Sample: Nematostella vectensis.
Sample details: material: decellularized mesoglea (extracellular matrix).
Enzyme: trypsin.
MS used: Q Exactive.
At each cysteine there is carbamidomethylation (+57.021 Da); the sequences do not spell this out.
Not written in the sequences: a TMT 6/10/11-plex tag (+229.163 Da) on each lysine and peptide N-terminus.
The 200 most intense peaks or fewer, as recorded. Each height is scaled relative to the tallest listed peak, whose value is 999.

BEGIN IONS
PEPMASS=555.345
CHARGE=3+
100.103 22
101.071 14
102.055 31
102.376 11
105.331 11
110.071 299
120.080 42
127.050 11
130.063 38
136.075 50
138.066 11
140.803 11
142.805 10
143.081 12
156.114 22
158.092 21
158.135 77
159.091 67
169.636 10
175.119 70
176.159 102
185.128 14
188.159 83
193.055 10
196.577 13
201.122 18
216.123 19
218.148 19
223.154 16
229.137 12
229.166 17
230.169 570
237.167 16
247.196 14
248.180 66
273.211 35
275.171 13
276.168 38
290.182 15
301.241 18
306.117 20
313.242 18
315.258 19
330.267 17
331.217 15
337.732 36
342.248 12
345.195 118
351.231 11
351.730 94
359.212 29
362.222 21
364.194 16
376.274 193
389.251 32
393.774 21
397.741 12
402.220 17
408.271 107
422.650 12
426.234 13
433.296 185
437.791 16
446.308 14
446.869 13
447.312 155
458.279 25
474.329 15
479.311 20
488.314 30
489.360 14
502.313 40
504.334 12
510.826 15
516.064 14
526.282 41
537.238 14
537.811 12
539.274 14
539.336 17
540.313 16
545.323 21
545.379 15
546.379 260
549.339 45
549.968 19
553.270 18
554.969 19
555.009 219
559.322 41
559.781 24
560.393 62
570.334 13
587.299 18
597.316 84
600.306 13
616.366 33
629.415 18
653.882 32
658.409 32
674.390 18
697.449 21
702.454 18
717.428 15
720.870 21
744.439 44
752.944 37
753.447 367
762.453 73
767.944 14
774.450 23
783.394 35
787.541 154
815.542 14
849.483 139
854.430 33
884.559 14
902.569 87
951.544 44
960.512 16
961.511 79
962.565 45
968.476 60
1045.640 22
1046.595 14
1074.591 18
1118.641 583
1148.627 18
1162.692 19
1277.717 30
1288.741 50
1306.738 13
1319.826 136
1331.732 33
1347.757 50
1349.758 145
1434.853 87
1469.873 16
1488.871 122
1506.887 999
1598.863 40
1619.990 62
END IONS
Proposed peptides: {"DKISTDLGK": 0.99}
Formula: C65[13C]12H133N14[15N]3O22
Bonds covered: 8 of 8
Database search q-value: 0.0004
Protein: Ig-like domain-containing protein (NEMVEDRAFT_v1g4493, A7TCD9)
Protein positions: 180-188
Taxon: Nematostella vectensis
Neutral mass: 1663.013 Da
Order not shown by the fragments: none
Fragment assignments: cleaved tag = 230.169; b1 = 345.195; b2^2 = 351.730; y1 = 376.274; b3^2 = 408.271; y2 = 433.296; b5^2 = 502.313; y3 = 546.379; p-H2O^3 = 549.339; b7^2 = 616.366; b2 = 702.454; y5-H2O = 744.439; y5 = 762.453; a3 = 787.541; b3 = 815.542; y6 = 849.483; b4-H2O = 884.559; b4 = 902.569; y7 = 962.565; b6 = 1118.641; b8 = 1288.741; y8 = 1319.826